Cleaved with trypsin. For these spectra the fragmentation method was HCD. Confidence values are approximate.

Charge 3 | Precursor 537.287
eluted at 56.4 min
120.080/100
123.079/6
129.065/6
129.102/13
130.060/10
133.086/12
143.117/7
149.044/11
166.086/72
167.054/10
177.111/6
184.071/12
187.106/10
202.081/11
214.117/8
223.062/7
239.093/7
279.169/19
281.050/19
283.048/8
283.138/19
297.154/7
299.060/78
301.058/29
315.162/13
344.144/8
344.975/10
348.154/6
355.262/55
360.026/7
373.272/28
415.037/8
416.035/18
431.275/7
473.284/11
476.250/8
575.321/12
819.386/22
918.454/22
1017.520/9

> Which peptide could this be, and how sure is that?
#1 KFAEVEDVVNSILF: confident

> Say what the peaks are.
120.080 (imm(F)) | 166.086 (y1) | 279.169 (y2) | 297.154 (internal NSI-H2O) | 315.162 (internal NSI) | 344.144 (internal VED) | 348.154 (internal FAE) | 476.250 (b4) | 575.321 (b5) | 819.386 (b7) | 918.454 (b8) | 1017.520 (b9)

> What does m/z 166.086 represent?
At m/z 166.086: y1, corresponding to the last residue (F), charge 1+.

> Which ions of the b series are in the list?
b4, b5, b7, b8 and b9.

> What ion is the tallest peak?
m/z 120.080 is due to imm(F), that is, the immonium ion of phenylalanine.

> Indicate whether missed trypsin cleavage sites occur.
1 left uncut: after K1.